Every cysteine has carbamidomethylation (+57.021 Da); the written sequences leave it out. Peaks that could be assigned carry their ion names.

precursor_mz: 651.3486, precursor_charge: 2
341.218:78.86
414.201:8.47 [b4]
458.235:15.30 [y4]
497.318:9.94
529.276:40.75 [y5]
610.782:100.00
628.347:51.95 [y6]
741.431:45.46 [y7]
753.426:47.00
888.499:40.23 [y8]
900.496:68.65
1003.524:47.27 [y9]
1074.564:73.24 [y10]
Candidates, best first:
1. LNADFLVASSHK (very strong)
Modifications: none | Precursor error: +3.9 ppm | Intensity explained: 51% | Backbone bonds with an ion: 7 of 11 | Protein match: Cysteine desulfurase 1, chloroplastic (NFS2, Q93WX6) | Position in protein: 264-275 | Residues the ladder does not order: L1-N2, S9-K12

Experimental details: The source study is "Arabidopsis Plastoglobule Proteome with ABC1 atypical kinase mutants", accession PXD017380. The material is from Arabidopsis thaliana. Sample details: strain: Col-0; time: 2.5 weeks growth; medium: soil, 16 hour photoperiod. Proteins were digested with trypsin. Mass spectrometer used: Q Exactive.